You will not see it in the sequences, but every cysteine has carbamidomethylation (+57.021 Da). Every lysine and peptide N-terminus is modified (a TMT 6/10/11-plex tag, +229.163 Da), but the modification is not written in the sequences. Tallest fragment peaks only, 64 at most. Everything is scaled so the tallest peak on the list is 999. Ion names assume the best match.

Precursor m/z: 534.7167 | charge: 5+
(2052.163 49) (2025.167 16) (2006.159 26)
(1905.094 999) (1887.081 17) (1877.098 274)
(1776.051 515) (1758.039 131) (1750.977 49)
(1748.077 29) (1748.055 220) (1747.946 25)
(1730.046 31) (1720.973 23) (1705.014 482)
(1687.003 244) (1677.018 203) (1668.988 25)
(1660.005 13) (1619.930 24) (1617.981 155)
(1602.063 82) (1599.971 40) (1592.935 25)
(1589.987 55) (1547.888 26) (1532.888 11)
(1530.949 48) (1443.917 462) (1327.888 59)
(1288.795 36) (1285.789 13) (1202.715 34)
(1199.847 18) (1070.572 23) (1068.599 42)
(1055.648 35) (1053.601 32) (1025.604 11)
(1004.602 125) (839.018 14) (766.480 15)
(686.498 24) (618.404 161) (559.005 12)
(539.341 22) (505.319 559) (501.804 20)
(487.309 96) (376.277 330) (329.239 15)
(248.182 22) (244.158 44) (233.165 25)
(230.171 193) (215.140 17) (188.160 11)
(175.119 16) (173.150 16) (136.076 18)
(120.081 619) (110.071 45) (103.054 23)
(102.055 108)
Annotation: 376.277 is y1+ +K | 505.319 is y2+ +E | 618.404 is y3+ +L | 329.239 is b1+ +V | 686.498 is b2+ +K | 1199.847 is b5+ +VGK | 1443.917 is b7+ +ED | 1530.949 is b8+ +S | 1617.981 is b9+ +S | 1705.014 is b10+ +S | 1776.051 is b11+ +A | 1905.094 is b12+ +E | 2052.163 is b13+ +F | 487.309 is y2-H2O+ | 244.158 is y2-H2O++ | 1599.971 is b9-H2O+ | 1687.003 is b10-H2O+ | 1758.039 is b11-H2O+ | 1887.081 is b12-H2O+ | 1589.987 is a9+ | 1677.018 is a10+ | 1748.055 is a11+ | 1877.098 is a12+ | 102.055 is immonium E | 120.081 is immonium F | 230.171 is cleaved tag
Interpretation: VKVGKEDSSSAEFLEK [99%]
Chemical formula: C108[13C]16H205N23[15N]4O36 | Calculated mass: 2668.5459 Da | Share of listed intensity explained: 85% | Backbone bonds with an ion: 12 of 15 | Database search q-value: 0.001 | Protein: Sorting nexin-1 (SNX1, Q13596) | Protein positions: 222-237 | Protein's organism: Homo sapiens | Measured neutral mass: 2668.547 Da

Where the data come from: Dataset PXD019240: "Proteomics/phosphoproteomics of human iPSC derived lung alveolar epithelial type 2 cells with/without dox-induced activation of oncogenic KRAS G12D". In terms of species, the sample is from Homo sapiens. Recorded for this sample: strain: iPSC line with NKX2-1 GFP and SFTPC tdTomato reporters; material: iPSC-derived alveolar epithelial type 2 cells; genotype: doxycycline-inducible KRAS G12D in AAVS1; extract: whole proteome; tmt mix: doxycycline vs vehicle. For digestion, trypsin was used. Measurements were performed with Q Exactive HF-X as the instrument. Processing: isotope clusters collapsed and converted to charge 1; other peaks left as measured.